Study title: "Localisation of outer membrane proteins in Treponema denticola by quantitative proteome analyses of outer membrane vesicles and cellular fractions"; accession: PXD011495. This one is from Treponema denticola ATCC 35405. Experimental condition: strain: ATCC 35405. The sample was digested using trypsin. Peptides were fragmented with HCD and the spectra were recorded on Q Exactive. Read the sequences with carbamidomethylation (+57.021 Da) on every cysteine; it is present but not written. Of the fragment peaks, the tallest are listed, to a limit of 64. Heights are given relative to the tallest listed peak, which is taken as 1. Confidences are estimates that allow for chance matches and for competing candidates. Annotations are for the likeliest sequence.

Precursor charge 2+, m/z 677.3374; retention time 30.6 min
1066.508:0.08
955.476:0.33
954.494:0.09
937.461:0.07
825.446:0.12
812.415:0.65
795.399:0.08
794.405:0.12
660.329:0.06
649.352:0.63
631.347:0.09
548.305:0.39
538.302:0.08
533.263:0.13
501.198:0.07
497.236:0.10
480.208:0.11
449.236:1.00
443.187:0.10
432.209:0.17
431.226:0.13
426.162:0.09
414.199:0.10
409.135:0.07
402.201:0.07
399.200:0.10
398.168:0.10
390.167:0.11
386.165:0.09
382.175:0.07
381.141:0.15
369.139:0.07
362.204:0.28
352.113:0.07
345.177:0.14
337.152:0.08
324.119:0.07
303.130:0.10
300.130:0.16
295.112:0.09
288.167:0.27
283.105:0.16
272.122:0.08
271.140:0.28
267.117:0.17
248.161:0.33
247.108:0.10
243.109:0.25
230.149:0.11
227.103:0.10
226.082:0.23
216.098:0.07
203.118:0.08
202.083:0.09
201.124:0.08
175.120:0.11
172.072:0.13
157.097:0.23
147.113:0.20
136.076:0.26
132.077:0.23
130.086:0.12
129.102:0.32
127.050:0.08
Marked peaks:
  147.11 y1 +K
  248.16 y2 +T
  362.20 y3 +N
  449.24 y4 +S
  548.31 y5 +V
  649.35 y6 +T
  812.42 y7 +Y
  955.48 y8 +E(+14.02)
  157.10 b2 +VG
  271.14 b3 +N
  399.20 b4 +Q
  130.09 y1-NH3
  230.15 y2-H2O
  345.18 y3-NH3
  431.23 y4-H2O
  432.21 y4-NH3
  631.35 y6-H2O
  794.41 y7-H2O
  937.46 y8-H2O
  1066.51 y9-NH3
  533.26 y9-H2O^2
  382.18 b4-NH3
  129.10 a2
  172.07 internal GN
  201.12 internal TV
  202.08 internal SN
  216.10 internal NT
  243.11 internal NQ
  300.13 internal GNQ
  303.13 internal SNT
  386.17 internal NQE(+14.02)
  402.20 internal TVSN
  443.19 internal GNQE(+14.02)
  136.08 Y immonium
Leading candidate: VGNQE(+14.02)YTVSNTK, 90%
Modified residues: methylation on E5; Precursor mass error: +2.2 ppm; Intensity explained: 69%; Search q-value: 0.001; Protein: Outer membrane protein beta-barrel domain-containing protein (TDE_2673, Q73JA2); Protein positions: 203-214; Organism: Treponema denticola